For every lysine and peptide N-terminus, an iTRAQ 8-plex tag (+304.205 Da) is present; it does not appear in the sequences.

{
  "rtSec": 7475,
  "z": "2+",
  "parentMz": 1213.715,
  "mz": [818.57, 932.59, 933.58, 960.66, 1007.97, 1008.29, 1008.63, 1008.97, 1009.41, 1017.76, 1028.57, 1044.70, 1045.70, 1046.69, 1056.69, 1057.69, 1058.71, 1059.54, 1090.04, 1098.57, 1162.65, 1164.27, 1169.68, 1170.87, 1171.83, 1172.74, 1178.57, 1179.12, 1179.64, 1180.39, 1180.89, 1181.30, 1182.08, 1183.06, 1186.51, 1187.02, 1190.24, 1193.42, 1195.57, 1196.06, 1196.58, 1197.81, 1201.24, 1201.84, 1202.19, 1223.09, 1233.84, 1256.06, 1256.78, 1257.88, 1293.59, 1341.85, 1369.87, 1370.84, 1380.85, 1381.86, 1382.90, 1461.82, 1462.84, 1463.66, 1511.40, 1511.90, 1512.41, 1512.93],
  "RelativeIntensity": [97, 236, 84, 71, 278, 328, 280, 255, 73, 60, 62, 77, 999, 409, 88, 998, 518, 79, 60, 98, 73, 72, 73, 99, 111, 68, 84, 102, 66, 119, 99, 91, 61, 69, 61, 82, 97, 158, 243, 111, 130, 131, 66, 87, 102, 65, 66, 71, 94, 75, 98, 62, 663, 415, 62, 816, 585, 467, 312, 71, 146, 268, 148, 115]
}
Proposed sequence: ILSAENIPNLPPGGGLAGK, 90%
Modified residues: only the fixed ones
Elemental formula: C95[13C]14H184N28[15N]2O31
Theoretical neutral mass: 2425.4154 Da
Share of listed intensity explained: 52%
Species: Rattus norvegicus
Observed mass: 2425.415 Da
Order not shown by the fragments: I1-E5, P8-N9, P12-K19
Fragment assignments:
818.57 b5+
932.59 b6+
933.58 b6+ isotope
960.66 y8+
1017.76 a7+
1028.57 b7-NH3+
1045.70 b7+
1046.69 b7+ isotope
1057.69 y9+
1058.71 y9+ isotope
1170.87 y10+
1256.78 b9+
1257.88 b9+ isotope
1341.85 a10+
1369.87 b10+
1370.84 b10+ isotope
1381.86 y12+
1382.90 y12+ isotope

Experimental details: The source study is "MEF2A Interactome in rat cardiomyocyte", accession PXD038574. Sample species: Rattus norvegicus. Recorded for this sample: strain: Sprague Dawley; material: primary neonatal cardiomyocytes; treatment: anti-Flag immunoprecipitation; medium: DMEM/F12 with 10% fetal bovine serum; mixed conditions: 3 Flag-MEF2A transfected and 3 non-transfected control IPs. The enzyme used for digestion was trypsin. Precursors were fragmented using CID; instrument: Orbitrap Fusion. Expect fragment mass errors of up to 0.5 m/z.